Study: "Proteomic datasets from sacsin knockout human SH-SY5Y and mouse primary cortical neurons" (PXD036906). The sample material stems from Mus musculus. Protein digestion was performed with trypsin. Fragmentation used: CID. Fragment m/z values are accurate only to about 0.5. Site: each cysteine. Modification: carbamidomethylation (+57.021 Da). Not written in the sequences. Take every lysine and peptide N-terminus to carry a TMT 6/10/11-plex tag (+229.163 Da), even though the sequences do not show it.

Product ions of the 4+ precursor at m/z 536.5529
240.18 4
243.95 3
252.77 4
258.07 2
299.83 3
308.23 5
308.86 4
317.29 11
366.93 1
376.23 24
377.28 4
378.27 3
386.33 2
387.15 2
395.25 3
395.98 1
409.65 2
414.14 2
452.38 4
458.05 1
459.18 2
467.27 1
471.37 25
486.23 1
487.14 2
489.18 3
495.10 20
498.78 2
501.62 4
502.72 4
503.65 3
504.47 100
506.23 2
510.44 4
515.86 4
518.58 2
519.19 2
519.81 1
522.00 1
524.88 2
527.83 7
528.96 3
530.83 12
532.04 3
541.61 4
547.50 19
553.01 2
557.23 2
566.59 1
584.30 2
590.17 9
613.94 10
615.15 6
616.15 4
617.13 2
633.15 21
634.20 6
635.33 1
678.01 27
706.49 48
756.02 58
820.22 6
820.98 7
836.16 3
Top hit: QRDELGQGLQGVEQK [very strong]
PTMs: only the fixed ones
Molecular formula: C85[13C]8H157N25[15N]2O30
Mass error: +1.2 ppm
Intensity explained: 59%
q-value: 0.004
Protein match: Cytoskeleton-associated protein 4 (Ckap4, Q8BMK4)
Protein positions: 126-140
Residues whose order the peaks leave open: Q1-G8
Peak identities:
- 376.23: y1
- 504.47: y2
- 633.15: y3
- 317.29: y3++
- 515.86: y7++
- 613.94: b9++
- 678.01: b10++
- 706.49: b11++
- 756.02: b12++
- 377.28: y1 isotope
- 634.20: y3 isotope